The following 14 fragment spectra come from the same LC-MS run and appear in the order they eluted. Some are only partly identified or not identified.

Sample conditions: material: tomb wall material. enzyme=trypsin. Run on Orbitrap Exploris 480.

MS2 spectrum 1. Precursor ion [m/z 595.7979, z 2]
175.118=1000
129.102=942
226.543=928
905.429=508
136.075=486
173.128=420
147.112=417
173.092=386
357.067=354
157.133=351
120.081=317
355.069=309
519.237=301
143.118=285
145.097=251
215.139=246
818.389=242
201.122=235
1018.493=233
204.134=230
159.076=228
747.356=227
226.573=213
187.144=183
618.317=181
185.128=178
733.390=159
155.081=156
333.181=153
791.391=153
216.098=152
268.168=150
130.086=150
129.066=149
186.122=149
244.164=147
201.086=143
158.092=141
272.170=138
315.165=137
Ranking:
1. ATLSAEVADEGK - confident, 99%
Molecular formula: C49H83N13O21; Precursor error: -1.2 ppm; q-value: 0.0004; Neutral mass: 1189.581 Da
Assigned peaks:
y1	147.11
y2	204.13
y3	333.18
y5	519.24
y6	618.32
y7	747.36
y8	818.39
y9	905.43
y10	1018.49
b2	173.09
y1-H2O	129.10
y1-NH3	130.09
y2-H2O	186.12
y3-H2O	315.17
b2-H2O	155.08
b3-H2O	268.17
a2	145.10

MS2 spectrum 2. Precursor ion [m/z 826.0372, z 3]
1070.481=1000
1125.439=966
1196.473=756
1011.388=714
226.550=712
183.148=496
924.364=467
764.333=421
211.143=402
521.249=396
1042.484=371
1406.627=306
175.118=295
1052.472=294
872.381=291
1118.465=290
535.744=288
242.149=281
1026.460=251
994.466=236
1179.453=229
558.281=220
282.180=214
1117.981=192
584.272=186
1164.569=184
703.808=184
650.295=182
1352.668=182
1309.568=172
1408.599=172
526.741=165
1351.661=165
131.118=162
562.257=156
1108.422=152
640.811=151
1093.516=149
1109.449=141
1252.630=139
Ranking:
1. LQC(cam)RPC(cam)GPTPLANSC(cam)NESC(cam)VR - confident, 99%
Molecular formula: C97H162N34O34S4; Precursor error: +0.9 ppm; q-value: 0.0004; Neutral mass: 2475.090 Da
Assigned peaks:
y1	175.12
y4	521.25
y5	650.30
y6	764.33
y7	924.36
y8	1011.39
y9	1125.44
y10	1196.47
y11	1309.57
y12	1406.63
y12^2	703.81
y19^2	1117.98
b2	242.15
b4	558.28
b7	872.38
b9	1070.48
b9^2	535.74
b10^2	584.27
b11^2	640.81
b12	1351.66
y9-NH3	1108.42
y10-NH3	1179.45
y19-NH3^2	1109.45
b9-H2O	1052.47
b9-H2O^2	526.74
a9	1042.48
internal-PL-CO	183.15
internal-PL	211.14
internal-PLA	282.18
b12 isotope	1352.67

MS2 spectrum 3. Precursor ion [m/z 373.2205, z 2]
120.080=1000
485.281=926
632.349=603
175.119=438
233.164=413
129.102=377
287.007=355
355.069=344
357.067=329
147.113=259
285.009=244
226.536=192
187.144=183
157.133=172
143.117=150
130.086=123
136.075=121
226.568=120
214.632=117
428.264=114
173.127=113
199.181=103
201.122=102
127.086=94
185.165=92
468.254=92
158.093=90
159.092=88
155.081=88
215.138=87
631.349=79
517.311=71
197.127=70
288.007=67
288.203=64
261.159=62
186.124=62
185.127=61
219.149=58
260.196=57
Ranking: unassigned
Neutral mass: 744.426 Da

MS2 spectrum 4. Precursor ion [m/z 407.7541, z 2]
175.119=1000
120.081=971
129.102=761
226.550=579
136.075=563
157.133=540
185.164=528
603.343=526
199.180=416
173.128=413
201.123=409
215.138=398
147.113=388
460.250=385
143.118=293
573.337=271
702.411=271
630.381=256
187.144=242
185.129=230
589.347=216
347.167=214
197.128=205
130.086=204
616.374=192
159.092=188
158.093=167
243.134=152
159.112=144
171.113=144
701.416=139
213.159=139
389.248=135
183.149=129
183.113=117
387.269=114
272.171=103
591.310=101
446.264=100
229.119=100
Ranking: no reliable match
Neutral mass: 813.494 Da

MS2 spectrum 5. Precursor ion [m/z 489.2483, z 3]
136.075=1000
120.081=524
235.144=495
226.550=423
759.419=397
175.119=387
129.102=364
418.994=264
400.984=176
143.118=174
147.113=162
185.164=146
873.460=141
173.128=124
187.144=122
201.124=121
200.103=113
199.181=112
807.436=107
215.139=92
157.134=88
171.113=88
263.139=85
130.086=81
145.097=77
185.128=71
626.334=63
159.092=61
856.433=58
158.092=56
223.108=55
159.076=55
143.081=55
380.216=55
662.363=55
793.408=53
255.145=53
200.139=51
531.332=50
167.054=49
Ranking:
1. YVAAGMNPMDLKR - confident, 99%
Molecular formula: C63H104N18O18S2; Precursor error: +0.9 ppm; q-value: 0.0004; Neutral mass: 1464.723 Da
Assigned peaks:
y1	175.12
y5	662.36
y6	759.42
y6^2	380.22
y7	873.46
b2	263.14
y1-NH3	158.09
y3-NH3^2	200.14
y7-NH3	856.43
a2	235.14
internal-AA	143.08
internal-VA-CO	143.12
internal-VA	171.11
internal-AAG	200.10
imm Y	136.08

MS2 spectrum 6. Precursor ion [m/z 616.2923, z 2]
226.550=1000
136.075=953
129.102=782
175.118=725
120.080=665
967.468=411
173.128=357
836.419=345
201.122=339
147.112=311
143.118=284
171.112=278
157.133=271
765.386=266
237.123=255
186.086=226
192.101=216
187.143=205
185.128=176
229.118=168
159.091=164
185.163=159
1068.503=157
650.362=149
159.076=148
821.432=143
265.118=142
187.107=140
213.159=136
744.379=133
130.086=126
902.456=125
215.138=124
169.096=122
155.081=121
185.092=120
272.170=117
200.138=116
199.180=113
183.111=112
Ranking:
1. YTMADQLAYR - confident, 99%
Molecular formula: C54H82N14O17S; Precursor error: -0.2 ppm; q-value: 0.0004; Neutral mass: 1230.570 Da
Assigned peaks:
y1	175.12
y5	650.36
y6	765.39
y7	836.42
y8	967.47
y9	1068.50
b2	265.12
a2	237.12
imm Y	136.08

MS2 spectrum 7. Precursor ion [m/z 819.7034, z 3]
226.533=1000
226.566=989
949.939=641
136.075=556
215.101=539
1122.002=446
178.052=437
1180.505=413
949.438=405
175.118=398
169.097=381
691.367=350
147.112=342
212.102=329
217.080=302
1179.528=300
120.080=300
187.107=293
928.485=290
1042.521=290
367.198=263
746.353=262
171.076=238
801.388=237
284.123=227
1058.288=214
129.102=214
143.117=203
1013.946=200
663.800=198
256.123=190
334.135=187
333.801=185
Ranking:
1. VDSEEGYWNTGRDEQPNLGYK - fairly confident, 90%
Molecular formula: C106H153N29O39; Precursor error: +0.1 ppm; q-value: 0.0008; Neutral mass: 2456.088 Da
Assigned peaks:
y1	147.11
y3	367.20
y6	691.37
y13^2	746.35
y16^2	949.44
y17^2	1013.95
y19^2	1122.00
y20^2	1179.53
b2	215.10
y1-H2O	129.10
b3-H2O	284.12
a2	187.11
imm Y	136.08
y16^2 isotope	949.94

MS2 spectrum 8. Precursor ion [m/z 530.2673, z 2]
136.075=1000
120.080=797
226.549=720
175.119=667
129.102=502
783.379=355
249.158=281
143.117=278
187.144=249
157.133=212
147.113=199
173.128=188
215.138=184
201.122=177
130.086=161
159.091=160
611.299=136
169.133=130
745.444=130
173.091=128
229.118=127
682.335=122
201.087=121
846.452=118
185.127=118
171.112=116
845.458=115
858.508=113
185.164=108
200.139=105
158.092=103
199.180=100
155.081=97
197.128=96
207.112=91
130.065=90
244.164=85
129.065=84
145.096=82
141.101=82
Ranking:
1. YLTASAMFR - leaning, 80%
Neutral mass: 1058.520 Da
Assigned peaks:
y1	175.12
y5	611.30
y6	682.34
y7	783.38
y1-NH3	158.09
a2	249.16
imm F	120.08
imm Y	136.08

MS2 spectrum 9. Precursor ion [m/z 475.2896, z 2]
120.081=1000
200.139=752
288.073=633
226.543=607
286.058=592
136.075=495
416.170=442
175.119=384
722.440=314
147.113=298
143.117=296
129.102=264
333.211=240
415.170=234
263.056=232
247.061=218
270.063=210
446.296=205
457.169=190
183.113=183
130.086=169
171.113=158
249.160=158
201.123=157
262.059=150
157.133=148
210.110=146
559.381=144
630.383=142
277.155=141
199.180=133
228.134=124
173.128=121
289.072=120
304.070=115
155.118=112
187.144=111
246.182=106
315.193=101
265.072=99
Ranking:
1. NLYIISVK - fairly confident, 95%
Molecular formula: C45H76N10O12; Precursor error: +0.2 ppm; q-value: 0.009; Neutral mass: 948.565 Da
Assigned peaks:
y1	147.11
y2	246.18
y3	333.21
y4	446.30
y5	559.38
y6	722.44
b2	228.13
y1-H2O	129.10
y1-NH3	130.09
a2	200.14
imm Y	136.08

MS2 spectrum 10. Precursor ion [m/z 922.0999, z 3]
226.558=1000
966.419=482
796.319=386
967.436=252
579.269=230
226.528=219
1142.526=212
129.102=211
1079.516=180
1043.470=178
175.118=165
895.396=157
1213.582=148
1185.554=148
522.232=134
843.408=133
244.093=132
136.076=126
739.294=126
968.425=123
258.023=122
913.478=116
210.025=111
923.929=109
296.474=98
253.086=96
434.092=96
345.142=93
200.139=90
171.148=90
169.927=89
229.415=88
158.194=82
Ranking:
1. INENRTDEAVATGADQIAVGC(cam)PFC(cam)R - fairly confident, 90%
Molecular formula: C113H182N36O41S2; Precursor error: +2.7 ppm; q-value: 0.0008; Neutral mass: 2763.278 Da
Assigned peaks:
y1	175.12
y4	579.27
y5	739.29
y6	796.32
y7	895.40
y8	966.42
y9	1079.52
b7	843.41
b9	1043.47
b9^2	522.23
b10	1142.53
b11	1213.58
a2	200.14
internal-NE	244.09

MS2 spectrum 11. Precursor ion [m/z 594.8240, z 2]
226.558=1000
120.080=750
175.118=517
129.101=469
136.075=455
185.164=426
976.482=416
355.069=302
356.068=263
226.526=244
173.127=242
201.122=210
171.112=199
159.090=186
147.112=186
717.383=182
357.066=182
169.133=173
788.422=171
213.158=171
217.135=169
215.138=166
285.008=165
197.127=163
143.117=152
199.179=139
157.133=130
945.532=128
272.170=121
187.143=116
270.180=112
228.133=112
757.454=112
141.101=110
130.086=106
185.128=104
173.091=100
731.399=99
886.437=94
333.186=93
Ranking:
1. VLGMAGVLDSAR - confident, 99%
Molecular formula: C50H89N15O16S; Precursor error: +0.2 ppm; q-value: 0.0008; Neutral mass: 1187.633 Da
Assigned peaks:
y1	175.12
y3	333.19
y7	717.38
y8	788.42
y10	976.48
b2	213.16
b3	270.18
a2	185.16
internal-AGV	228.13

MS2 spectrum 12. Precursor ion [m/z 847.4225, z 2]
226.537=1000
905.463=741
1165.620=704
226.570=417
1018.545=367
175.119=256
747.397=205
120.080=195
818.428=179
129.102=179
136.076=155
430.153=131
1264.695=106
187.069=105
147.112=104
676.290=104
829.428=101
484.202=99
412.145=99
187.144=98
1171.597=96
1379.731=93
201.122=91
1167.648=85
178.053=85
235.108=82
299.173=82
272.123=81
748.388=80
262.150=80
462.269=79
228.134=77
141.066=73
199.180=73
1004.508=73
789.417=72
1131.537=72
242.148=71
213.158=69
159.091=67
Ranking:
1. AGEGDVFLSAGVETVSR - tentative, 50%
2. AGEGDVFISAGVETVSR - tentative, 50%
I/L variants: identical fragment masses.
Neutral mass: 1692.830 Da
Assigned peaks (first sequence):
y1	175.12
y2	262.15
y4	462.27
y7	747.40
y8	818.43
y9	905.46
y10	1018.55
y11	1165.62
y12	1264.70
y13	1379.73
b5	430.15
b7	676.29
b5-H2O	412.15
internal-GE	187.07
internal-LS	201.12
internal-AGV	228.13
internal-GDV	272.12
imm F	120.08

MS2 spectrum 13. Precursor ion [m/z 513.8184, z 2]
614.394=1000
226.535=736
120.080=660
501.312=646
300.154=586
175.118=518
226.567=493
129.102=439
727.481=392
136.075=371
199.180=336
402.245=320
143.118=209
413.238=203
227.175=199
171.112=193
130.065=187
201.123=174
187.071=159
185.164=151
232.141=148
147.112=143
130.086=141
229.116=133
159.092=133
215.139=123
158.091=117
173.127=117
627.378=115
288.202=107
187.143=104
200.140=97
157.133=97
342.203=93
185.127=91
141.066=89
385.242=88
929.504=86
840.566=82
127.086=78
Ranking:
1. ADLLLVAVGR - confident, 98%
Molecular formula: C46H83N13O13; Precursor error: -1.1 ppm; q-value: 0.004; Neutral mass: 1025.622 Da
Assigned peaks:
y1	175.12
y2	232.14
y4	402.25
y5	501.31
y6	614.39
y7	727.48
y8	840.57
b2	187.07
b3	300.15
b4	413.24
y1-NH3	158.09
a4	385.24
internal-VA-CO	143.12
internal-VA	171.11
internal-LL-CO	199.18
internal-DL-CO	201.12
internal-LL	227.18
internal-DL	229.12
internal-DLL	342.20

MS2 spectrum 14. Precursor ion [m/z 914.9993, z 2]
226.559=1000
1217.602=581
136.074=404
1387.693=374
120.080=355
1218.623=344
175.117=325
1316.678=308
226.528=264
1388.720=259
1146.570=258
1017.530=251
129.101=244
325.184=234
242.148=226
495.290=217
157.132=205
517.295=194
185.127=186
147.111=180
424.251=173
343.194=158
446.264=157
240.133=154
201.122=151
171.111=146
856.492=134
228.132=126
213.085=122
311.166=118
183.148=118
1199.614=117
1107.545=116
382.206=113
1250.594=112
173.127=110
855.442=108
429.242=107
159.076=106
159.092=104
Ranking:
1. ALGTVAVAEC(cam)NLIAEAVK - confident, 99%
Molecular formula: C79H137N21O26S; Precursor error: +4.2 ppm; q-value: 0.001; Neutral mass: 1827.984 Da
Assigned peaks:
y1	147.11
y4	446.26
y5	517.30
y9	1017.53
y10	1146.57
y11	1217.60
y12	1316.68
b2	185.13
b3	242.15
b4	343.19
b12	1199.61
y1-H2O	129.10
b4-H2O	325.18
b5-H2O	424.25
b6-H2O	495.29
a2	157.13